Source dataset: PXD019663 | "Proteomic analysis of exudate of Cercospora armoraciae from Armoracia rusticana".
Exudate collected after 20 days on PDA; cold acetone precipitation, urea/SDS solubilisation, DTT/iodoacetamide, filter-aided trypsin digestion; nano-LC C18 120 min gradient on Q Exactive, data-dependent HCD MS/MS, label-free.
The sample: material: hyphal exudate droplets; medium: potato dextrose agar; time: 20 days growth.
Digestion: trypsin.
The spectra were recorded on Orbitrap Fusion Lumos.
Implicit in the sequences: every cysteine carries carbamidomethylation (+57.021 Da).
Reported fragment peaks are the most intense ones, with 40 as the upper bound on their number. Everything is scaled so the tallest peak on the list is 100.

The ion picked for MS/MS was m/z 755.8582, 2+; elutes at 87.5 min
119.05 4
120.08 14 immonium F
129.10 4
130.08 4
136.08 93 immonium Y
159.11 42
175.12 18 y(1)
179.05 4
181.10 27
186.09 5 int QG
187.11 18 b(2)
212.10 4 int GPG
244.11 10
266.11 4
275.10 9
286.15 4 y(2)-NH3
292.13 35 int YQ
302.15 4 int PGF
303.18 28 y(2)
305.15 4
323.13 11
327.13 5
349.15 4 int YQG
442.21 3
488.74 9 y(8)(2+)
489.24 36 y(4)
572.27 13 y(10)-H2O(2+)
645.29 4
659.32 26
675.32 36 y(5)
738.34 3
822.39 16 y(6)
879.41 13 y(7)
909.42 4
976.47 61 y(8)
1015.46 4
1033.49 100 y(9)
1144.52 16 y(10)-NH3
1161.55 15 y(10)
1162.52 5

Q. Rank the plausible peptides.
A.
* SVYQGPGFWGEQR (confidence 0.99)